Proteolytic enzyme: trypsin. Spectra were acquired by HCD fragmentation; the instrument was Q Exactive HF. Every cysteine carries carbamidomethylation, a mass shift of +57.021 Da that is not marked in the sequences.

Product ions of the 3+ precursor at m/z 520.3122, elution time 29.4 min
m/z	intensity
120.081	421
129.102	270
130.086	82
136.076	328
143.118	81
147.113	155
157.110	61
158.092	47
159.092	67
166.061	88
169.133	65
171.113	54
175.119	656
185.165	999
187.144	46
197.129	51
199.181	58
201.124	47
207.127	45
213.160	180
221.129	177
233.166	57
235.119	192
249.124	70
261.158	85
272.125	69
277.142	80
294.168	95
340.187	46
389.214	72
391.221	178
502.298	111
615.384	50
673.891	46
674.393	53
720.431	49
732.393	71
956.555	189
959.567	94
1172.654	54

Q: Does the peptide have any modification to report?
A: No modifications to list.

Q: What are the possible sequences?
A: VLPHRPPFLLVDR
Estimated confidence: near certain, 99%
Runners-up: none found

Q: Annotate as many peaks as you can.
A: 175.119 = y1 +R | 389.214 = y3 +VD | 502.298 = y4 +L | 615.384 = y5 +L | 956.555 = y8 +PPF | 673.891 = y11^2 +PHR | 213.160 = b2 +VL | 157.110 = y1-H2O | 158.092 = y1-NH3 | 185.165 = a2 | 233.166 = internal FL-CO | 235.119 = internal PH | 261.158 = internal FL | 294.168 = internal HR | 391.221 = internal PHR | 732.393 = internal PHRPPF | 120.081 = imm. F | 674.393 = y11^2+i